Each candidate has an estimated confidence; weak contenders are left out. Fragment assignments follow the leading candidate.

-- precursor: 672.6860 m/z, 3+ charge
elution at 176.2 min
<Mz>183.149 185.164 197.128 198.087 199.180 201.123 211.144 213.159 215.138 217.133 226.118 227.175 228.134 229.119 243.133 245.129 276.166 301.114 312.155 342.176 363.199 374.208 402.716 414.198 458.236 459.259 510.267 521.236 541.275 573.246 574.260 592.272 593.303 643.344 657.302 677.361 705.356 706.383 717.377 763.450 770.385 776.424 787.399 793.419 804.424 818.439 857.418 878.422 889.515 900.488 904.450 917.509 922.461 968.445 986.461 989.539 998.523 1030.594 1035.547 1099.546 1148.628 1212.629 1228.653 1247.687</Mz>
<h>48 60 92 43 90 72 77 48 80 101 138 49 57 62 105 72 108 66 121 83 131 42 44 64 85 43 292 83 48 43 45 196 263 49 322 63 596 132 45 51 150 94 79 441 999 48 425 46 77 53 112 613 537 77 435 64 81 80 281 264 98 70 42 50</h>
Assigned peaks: 185.164 internal-IV-CO; 199.180 internal-IL-CO; 201.123 internal-SL; 213.159 internal-IV; 215.138 internal-LE-CO; 227.175 internal-IL; 243.133 internal-LE; 276.166 y2; 301.114 internal-NDA; 363.199 y3; 402.716 b7^2+; 414.198 internal-NDAI; 459.259 b8^2+; 510.267 y4; 521.236 b4; 541.275 y9-H2O^2+; 574.260 b5-H2O; 592.272 b5; 593.303 y5-CH4SO; 657.302 y5; 677.361 a6; 705.356 b6; 706.383 y6-CH4SO; 770.385 y6; 776.424 a7; 787.399 b7-NH3; 793.419 y7-CH4SO; 804.424 b7; 857.418 y7; 889.515 a8; 900.488 b8-NH3; 917.509 b8; 922.461 y8-CH4SO; 968.445 y8-H2O; 986.461 y8; 1030.594 b9; 1035.547 y9-CH4SO; 1099.546 y9; 1148.628 y10-CH4SO; 1212.629 y10; 1228.653 b11-H2O
ID: KYNDAIVILESLM[Oxidation]FSTR
Est. probability: 99%
Elemental formula: C90H146N22O28S | Intensity explained: 83% | Bond coverage: 12 of 16 | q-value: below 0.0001 | Protein: Outer membrane lipoprotein BamD-like domain-containing protein (CT0017, Q8KGF1) | Protein's organism: Chlorobaculum tepidum | Precursor neutral mass: 2015.036 Da | Order not fixed by the main ion series: K1-D4, T16-R17

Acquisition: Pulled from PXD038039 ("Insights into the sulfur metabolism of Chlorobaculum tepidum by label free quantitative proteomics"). Sample origin: Chlorobaculum tepidum TLS. The sample: material: whole cell lysate; time: 20 hours post incubation. The digestion used trypsin. Method used for fragmentation: HCD.